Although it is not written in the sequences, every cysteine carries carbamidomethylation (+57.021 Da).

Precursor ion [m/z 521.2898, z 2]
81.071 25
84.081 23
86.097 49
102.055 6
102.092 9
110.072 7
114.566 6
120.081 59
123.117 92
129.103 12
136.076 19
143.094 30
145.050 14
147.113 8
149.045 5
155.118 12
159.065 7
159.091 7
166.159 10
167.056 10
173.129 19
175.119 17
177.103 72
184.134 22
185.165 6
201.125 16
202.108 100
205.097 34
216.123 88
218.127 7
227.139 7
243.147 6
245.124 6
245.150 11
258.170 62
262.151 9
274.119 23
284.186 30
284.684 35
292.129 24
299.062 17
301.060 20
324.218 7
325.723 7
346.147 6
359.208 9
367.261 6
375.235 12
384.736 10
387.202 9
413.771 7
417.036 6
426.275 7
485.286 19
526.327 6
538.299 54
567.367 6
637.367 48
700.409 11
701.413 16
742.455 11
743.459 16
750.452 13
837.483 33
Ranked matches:
- GFSLVYLSR: 99%
PTMs: none
Monoisotopic mass: 1040.5655 Da
Matched intensity: 35%
Bonds covered: 7 of 8
Species: Ectocarpus siliculosus
Labelled peaks:
86.097 → L/I immonium
120.081 → F immonium
136.076 → Y immonium
175.119 → y1
177.103 → a2
205.097 → b2
245.124 → y2-17
262.151 → y2
274.119 → b3-18
292.129 → b3
375.235 → y3
387.202 → b4-18
538.299 → y4
637.367 → y5
750.452 → y6
837.483 → y7

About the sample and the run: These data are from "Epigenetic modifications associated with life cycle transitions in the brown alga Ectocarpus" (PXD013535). The sample was obtained from Ectocarpus siliculosus. Sample details: strain: Ec32; material: histones from isolated nuclei; extract: acid-extracted histones, SDS-PAGE gel band, protease digest. Protease for the digest: trypsin. Mass spectrometer: Q Exactive HF-X. Fragmentation method: HCD.